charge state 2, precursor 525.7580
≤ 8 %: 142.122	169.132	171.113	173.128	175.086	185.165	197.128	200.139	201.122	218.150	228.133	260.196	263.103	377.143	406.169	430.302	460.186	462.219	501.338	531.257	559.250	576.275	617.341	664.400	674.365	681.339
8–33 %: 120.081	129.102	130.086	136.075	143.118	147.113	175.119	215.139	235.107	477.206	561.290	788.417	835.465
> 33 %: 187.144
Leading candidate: DFNIVDEAK
Match confidence: confident
Modifications: none; Precursor error: -1.4 ppm; Explained intensity: 36%; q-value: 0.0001; Residues the ladder does not order: D1-F2, D6-E7
Matched peaks:
- 235.107: a2
- 129.102: y1-H2O
- 120.081: imm(F)
- 147.113: y1
- 130.086: y1-NH3
- 561.290: y5
- 788.417: y7
- 200.139: y2-H2O
- 462.219: y4
- 674.365: y6
- 201.122: y2-NH3
- 263.103: b2
- 218.150: y2
- 377.143: b3
Apparently also in the isolation window: TIGNYAAVLK, 2+, precursor 525.30. Ions: b2 215.139, y2 260.196, y4 430.302, y5 501.338, y6 664.400, y8 835.465

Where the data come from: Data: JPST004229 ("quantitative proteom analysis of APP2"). The sample originates from Arabidopsis thaliana. Digestion of the proteins employed trypsin. Setup: Orbitrap Exploris 480, HCD.